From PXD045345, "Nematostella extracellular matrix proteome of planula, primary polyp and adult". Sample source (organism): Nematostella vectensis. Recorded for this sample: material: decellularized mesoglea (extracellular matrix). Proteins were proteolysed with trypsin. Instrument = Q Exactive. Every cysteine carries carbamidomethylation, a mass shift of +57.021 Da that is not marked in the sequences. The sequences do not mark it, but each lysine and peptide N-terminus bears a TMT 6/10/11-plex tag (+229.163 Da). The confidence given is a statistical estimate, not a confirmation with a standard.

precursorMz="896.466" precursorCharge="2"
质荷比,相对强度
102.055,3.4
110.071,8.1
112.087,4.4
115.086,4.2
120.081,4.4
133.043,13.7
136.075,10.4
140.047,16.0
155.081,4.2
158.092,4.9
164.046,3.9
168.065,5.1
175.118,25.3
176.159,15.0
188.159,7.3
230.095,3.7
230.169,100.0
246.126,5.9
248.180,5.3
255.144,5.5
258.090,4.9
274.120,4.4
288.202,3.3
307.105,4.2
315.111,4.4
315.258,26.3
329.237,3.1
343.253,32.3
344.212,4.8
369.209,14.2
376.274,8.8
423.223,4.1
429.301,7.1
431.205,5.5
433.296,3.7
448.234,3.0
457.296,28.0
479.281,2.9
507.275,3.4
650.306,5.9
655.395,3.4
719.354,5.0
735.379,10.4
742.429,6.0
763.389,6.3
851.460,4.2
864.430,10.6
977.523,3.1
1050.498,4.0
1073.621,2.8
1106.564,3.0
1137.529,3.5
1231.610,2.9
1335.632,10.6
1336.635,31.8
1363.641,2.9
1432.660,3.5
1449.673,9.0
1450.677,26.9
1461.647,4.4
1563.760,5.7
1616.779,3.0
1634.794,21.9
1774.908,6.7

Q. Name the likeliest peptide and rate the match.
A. {"INPTSWESSICLR": 0.99}

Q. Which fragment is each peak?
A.
mz,ion
175.118,y1
288.202,y2
448.234,y3
735.379,y6
1050.498,y8
1137.529,y9
1335.632,y11
1449.673,y12
343.253,b1
457.296,b2
655.395,b4
742.429,b5
1231.610,b9
158.092,y1-NH3
431.205,y3-NH3
1432.660,y12-NH3
315.258,a1
429.301,a2
102.055,immonium E
112.087,immonium R-NH3
133.043,immonium C(cam)
230.169,tag ion

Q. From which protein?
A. F5/8 type C domain-containing protein (NEMVEDRAFT_v1g86962, A7RMG0), residues 134 to 146.

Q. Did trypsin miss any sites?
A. Missed cleavages: none.

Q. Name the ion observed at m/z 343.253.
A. Peak m/z 343.253 -> b1: the first residue (I), charge 1+.

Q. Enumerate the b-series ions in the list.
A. b1, b2, b4, b5 and b9.